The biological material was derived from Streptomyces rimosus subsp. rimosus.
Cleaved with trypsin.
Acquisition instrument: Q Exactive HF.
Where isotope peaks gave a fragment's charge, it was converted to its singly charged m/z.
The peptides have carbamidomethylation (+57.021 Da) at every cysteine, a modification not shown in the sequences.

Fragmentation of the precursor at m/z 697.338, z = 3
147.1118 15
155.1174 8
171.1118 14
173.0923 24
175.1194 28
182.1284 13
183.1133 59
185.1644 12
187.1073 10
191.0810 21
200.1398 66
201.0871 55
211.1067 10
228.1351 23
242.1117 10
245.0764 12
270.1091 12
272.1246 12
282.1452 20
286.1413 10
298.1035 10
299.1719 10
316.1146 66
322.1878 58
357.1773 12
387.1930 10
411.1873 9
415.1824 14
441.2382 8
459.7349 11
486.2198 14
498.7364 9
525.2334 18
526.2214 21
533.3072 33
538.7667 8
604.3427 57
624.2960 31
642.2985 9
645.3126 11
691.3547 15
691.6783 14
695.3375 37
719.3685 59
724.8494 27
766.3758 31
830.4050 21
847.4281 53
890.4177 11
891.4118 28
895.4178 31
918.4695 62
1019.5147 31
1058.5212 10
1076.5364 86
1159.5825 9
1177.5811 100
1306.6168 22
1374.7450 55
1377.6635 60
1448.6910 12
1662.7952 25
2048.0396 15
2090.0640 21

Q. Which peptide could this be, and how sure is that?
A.
1) QVAEDVAAETGTAQDAGGSGKK, probability 0.99

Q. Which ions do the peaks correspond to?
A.
* 147.1118 = y1
* 533.3072 = y6
* 604.3427 = y7
* 719.3685 = y8
* 847.4281 = y9
* 918.4695 = y10
* 459.7349 = y10^2
* 1019.5147 = y11
* 1076.5364 = y12
* 538.7667 = y12^2
* 1177.5811 = y13
* 1306.6168 = y14
* 1377.6635 = y15
* 1448.6910 = y16
* 724.8494 = y16^2
* 1662.7952 = y18
* 228.1351 = b2
* 299.1719 = b3
* 830.4050 = y9-NH3
* 1058.5212 = y12-H2O
* 1159.5825 = y13-H2O
* 645.3126 = y14-NH3^2
* 211.1067 = b2-NH3
* 282.1452 = b3-NH3
* 411.1873 = b4-NH3
* 525.2334 = b5-H2O
* 526.2214 = b5-NH3
* 624.2960 = b6-H2O
* 695.3375 = b7-H2O
* 766.3758 = b8-H2O
* 895.4178 = b9-H2O
* 200.1398 = a2
* 171.1118 = internal-VA
* 173.0923 = internal-TA
* 201.0871 = internal-AE
* 245.0764 = internal-ED
* 272.1246 = internal-AAE
* 286.1413 = internal-DVA
* 298.1035 = internal-AED-H2O
* 316.1146 = internal-AED
* 357.1773 = internal-DVAA
* 415.1824 = internal-VAED

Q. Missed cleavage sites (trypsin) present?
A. Yes, 1; the enzyme did not cut after K21.

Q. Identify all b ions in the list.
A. b2 and b3.

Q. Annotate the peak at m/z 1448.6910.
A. The peak at m/z 1448.6910 is y16: the last 16 residues (AAETGTAQDAGGSGKK), charge 1+.

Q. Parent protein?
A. DNA ligase-like protein (SRIMR7_08175, A0ABY3YWB2), residues 196 to 217.